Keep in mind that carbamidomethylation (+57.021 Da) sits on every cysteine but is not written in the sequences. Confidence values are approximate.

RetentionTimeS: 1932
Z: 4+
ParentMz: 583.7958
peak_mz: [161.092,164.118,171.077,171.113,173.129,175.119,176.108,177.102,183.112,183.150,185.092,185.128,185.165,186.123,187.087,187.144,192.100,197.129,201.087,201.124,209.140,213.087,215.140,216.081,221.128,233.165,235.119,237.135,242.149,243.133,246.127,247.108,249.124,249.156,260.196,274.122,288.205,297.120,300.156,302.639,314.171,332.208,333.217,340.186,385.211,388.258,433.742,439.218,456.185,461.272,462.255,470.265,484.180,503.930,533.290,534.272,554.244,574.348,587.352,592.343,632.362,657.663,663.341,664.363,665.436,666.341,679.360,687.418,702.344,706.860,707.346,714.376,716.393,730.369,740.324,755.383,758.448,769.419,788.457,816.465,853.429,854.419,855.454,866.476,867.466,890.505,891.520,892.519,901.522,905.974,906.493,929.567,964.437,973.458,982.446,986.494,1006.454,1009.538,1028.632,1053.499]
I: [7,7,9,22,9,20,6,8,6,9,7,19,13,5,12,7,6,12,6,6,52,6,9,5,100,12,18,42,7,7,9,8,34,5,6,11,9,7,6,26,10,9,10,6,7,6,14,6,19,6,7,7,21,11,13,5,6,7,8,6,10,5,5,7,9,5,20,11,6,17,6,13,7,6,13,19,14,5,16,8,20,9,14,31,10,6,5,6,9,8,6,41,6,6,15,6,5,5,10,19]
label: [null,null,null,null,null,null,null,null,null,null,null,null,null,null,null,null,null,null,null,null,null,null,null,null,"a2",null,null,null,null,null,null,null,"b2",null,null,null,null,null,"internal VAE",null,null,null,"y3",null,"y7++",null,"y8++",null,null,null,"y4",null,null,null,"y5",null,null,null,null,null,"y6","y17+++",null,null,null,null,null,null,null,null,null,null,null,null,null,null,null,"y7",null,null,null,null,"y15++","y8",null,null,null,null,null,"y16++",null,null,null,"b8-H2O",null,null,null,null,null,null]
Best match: TFICTPDRFQTVPHVAESVK
ID confidence: probable
Mods: only the fixed ones | Intensity explained: 23% | Bonds covered: 10 of 19 | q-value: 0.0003 | Neutral mass: 2331.154 Da | Order not shown by the fragments: T1-F2, P6-V12, S18-K20
Likely co-fragmented peptide: AAVPSGASTGVHEAVELR/3 at m/z 584.31, with y1 175.119, b3 242.149, y2 288.205, y5 587.352, y6 716.393, y9 1009.538

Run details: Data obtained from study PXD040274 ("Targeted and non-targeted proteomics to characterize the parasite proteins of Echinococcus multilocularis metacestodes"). The biological source of the sample is Echinococcus multilocularis. Sample details: material: metacestode vesicle tissue; method: nanoLC C18, Q Exactive, data-dependent label-free. Peptides were generated by digestion with trypsin. Dissociation method: HCD.